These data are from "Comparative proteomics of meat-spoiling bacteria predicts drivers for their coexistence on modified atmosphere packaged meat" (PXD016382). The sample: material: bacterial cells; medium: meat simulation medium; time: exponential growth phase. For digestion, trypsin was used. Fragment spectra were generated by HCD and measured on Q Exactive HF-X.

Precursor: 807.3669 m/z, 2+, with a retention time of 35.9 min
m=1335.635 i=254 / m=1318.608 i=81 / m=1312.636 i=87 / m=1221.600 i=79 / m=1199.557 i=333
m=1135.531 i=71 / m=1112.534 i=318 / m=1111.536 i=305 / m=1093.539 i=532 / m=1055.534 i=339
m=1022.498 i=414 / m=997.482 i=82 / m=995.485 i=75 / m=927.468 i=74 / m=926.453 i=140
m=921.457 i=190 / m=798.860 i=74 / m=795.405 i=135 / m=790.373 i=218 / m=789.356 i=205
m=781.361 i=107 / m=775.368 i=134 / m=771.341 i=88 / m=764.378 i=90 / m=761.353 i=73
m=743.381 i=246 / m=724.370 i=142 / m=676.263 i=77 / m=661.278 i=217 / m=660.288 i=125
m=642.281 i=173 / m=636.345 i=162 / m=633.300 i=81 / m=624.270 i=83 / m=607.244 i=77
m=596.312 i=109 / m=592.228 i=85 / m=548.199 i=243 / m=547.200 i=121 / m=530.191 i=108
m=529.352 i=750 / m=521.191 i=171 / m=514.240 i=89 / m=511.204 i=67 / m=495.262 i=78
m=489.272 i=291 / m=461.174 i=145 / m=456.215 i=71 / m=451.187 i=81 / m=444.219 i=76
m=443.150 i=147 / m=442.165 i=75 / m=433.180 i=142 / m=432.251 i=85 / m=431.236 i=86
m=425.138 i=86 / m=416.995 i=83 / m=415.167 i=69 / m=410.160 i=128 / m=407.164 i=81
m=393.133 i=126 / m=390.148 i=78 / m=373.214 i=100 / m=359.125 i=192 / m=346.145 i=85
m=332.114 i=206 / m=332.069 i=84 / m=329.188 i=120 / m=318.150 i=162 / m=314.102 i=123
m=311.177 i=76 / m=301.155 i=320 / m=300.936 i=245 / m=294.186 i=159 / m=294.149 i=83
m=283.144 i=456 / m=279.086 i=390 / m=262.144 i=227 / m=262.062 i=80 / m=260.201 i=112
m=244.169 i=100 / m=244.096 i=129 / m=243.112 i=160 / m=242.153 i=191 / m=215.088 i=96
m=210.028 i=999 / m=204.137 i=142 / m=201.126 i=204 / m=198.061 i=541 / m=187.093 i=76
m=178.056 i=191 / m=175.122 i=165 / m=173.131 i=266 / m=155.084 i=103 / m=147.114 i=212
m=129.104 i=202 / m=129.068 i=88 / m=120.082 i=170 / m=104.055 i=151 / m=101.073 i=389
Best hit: MM[Oxidation]NQATNGNFGGIDK
Match confidence: favoured
Next best: M[Oxidation]MNQATNGNFGGIDK (outside chance)
The site of the modification is ambiguous.
Peak labels, assuming the first: {"1093.539": "y11", "283.144": "internal QAT-H2O", "1022.498": "y10", "279.086": "b2", "101.073": "immonium Q", "301.155": "internal QAT", "489.272": "y5", "1335.635": "y13", "262.144": "y2", "790.373": "y8-NH3", "147.114": "y1", "129.104": "y1-H2O", "921.457": "y9", "521.191": "b4", "120.082": "immonium F", "636.345": "y6", "104.055": "immonium M", "775.368": "parent-CH4SO 2+", "393.133": "b3", "215.088": "b2-CH4SO", "432.251": "y4", "592.228": "b5", "1318.608": "y13-NH3", "1221.600": "y12", "390.148": "internal M[Oxidation]NQ", "798.860": "parent-NH3 2+"}